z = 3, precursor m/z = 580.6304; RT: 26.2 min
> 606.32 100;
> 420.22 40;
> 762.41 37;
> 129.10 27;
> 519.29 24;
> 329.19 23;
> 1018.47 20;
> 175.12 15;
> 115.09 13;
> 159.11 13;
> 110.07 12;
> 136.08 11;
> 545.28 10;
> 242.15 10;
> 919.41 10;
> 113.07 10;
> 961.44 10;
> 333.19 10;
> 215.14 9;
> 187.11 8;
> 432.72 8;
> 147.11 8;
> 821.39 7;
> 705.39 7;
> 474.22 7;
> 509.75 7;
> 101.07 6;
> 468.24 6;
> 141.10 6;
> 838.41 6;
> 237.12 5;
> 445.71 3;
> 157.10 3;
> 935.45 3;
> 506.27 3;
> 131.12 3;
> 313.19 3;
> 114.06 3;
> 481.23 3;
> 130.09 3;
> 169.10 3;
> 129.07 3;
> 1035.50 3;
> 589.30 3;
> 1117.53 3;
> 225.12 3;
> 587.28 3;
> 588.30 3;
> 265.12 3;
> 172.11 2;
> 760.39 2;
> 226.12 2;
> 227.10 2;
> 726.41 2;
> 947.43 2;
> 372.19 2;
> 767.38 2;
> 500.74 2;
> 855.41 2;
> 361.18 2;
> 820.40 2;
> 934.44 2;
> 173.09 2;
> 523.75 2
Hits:
#1 APSIHGGSGGR[Deamidated]GVSVSSAR (good, 90%)
Mods: citrullination on R11 | Calculated mass: 1738.8711 Da | Bonds covered: 11 of 18 | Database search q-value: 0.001 | Protein: Keratin, type I cytoskeletal 19 (KRT19, P08727) | Location: 33-51 | Organism: Homo sapiens
Explained peaks:
> 606.32 100 <y6>;
> 420.22 40 <y4>;
> 762.41 37 <y8>;
> 129.10 27 <internal GV-28>;
> 519.29 24 <y5>;
> 329.19 23 <?>;
> 1018.47 20 <b12-17>;
> 175.12 15 <y1>;
> 115.09 13 <?>;
> 159.11 13 <internal VS-28>;
> 110.07 12 <imm. H>;
> 136.08 11 <?>;
> 545.28 10 <b6-18>;
> 242.15 10 <?>;
> 919.41 10 <?>;
> 113.07 10 <?>;
> 961.44 10 <b11-17>;
> 333.19 10 <y3>;
> 215.14 9 <?>;
> 187.11 8 <internal VS>;
> 432.72 8 <?>;
> 147.11 8 <?>;
> 821.39 7 <b10>;
> 705.39 7 <y7>;
> 474.22 7 <?>;
> 509.75 7 <?>;
> 101.07 6 <?>;
> 468.24 6 <?>;
> 141.10 6 <a2>;
> 838.41 6 <?>;
> 237.12 5 <?>;
> 445.71 3 <?>;
> 157.10 3 <internal GV>;
> 935.45 3 <?>;
> 506.27 3 <b5>;
> 131.12 3 <?>;
> 313.19 3 <?>;
> 114.06 3 <?>;
> 481.23 3 <b11-17(2+)>;
> 130.09 3 <?>;
> 169.10 3 <b2>;
> 129.07 3 <?>;
> 1035.50 3 <b12>;
> 589.30 3 <y13(2+)>;
> 1117.53 3 <b13-17>;
> 225.12 3 <?>;
> 587.28 3 <?>;
> 588.30 3 <y6-18>;
> 265.12 3 <?>;
> 172.11 2 <?>;
> 760.39 2 <?>;
> 226.12 2 <?>;
> 227.10 2 <?>;
> 726.41 2 <?>;
> 947.43 2 <?>;
> 372.19 2 <?>;
> 767.38 2 <?>;
> 500.74 2 <?>;
> 855.41 2 <?>;
> 361.18 2 <?>;
> 820.40 2 <?>;
> 934.44 2 <?>;
> 173.09 2 <?>;
> 523.75 2 <?>

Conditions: The sample was obtained from Homo sapiens. Sample details: material: tumor tissue; clinical group: papillary craniopharyngioma. For digestion, trypsin was used. The fragmentation method was HCD, and the measurements were made on Q Exactive Plus.